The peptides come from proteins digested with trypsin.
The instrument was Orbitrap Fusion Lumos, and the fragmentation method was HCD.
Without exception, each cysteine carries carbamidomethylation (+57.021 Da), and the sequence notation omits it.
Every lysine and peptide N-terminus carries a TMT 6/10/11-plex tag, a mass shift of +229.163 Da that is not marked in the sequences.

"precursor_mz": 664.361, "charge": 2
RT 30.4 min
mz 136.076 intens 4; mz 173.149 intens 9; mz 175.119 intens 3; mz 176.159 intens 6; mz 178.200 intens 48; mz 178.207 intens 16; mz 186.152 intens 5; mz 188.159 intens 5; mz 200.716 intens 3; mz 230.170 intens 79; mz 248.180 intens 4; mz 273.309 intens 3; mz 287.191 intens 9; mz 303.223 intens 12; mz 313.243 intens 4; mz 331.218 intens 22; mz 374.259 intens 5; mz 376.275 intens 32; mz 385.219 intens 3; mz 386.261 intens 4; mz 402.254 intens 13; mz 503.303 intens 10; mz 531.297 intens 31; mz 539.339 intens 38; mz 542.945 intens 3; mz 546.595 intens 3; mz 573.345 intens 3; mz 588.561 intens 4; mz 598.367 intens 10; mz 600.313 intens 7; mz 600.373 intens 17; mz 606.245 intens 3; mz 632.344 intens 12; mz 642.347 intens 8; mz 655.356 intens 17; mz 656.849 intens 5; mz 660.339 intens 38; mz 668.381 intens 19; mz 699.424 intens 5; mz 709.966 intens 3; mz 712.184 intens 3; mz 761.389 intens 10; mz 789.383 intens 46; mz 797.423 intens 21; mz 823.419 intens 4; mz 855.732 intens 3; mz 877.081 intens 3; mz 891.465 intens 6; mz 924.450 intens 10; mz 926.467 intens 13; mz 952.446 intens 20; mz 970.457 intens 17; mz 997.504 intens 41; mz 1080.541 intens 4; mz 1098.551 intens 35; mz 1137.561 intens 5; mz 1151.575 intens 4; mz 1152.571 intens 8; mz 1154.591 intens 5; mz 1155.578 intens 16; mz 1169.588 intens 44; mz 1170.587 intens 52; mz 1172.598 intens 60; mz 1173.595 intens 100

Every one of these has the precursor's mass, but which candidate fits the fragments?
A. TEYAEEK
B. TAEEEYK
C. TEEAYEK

Option B: TAEEEYK.

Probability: 0.99
Marked peaks: imm Y at 136.076, intact tag at 230.170, a1 at 303.223, b1 at 331.218, a2 at 374.259, y1 at 376.275, b2 at 402.254, a3 at 503.303, b3 at 531.297, y2 at 539.339, a4 at 632.344, p-H2O^2 at 655.356, b4 at 660.339, y3 at 668.381, a5 at 761.389, b5 at 789.383, y4 at 797.423, a6 at 924.450, y5 at 926.467, b6 at 952.446, y6 at 997.504